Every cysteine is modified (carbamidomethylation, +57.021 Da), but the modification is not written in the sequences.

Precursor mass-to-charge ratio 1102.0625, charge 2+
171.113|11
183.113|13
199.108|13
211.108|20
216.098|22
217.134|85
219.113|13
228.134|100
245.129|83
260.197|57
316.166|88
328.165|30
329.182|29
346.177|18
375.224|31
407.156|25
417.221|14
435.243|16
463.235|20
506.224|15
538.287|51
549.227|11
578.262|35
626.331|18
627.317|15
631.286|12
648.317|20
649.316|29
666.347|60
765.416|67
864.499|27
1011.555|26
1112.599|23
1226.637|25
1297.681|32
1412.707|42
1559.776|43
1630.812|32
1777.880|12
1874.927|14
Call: LNTPFAFDANTFVVQYDIK
ID confidence: confident, 99%
Modifications: none | Precursor mass error: +4.9 ppm | Explained intensity: 91% | Bonds covered: 15 of 18 | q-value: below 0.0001 | From protein: Calnexin (cnx-1, P34652) | Organism: Caenorhabditis elegans | Order taken from the database: L1-N2, F12-V13, I18-K19
What each peak is: 228.13: b2+; 316.17: PFA internal; 217.13: PF-CO internal; 245.13: PF internal; 765.42: y6+; 666.35: y5+; 260.20: y2+; 538.29: y4+; 1559.78: y13+; 1412.71: y12+; 578.26: PFAFD internal; 1297.68: y11+; 1630.81: y14+; 375.22: y3+; 328.17: TPF-H2O internal; 329.18: b3+; 649.32: y5-NH3+; 1011.56: y8+; 1226.64: y10+; 407.16: QYD internal; 1112.60: y9+; 216.10: NT internal; 211.11: b2-NH3+; 463.24: PFAF internal; 626.33: b6-H2O+; 346.18: TPF internal; 506.22: VQYD internal; 627.32: b6-NH3+; 1874.93: y16+; 199.11: TP internal; 219.11: FA internal; 1777.88: y15+; 171.11: TP-CO internal

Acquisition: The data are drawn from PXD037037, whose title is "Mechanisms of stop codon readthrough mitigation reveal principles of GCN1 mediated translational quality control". Organisms in this study: Caenorhabditis elegans and Homo sapiens. Peptides were generated by digestion with trypsin. The instrument in this experiment was Q Exactive HF; ions were fragmented by HCD.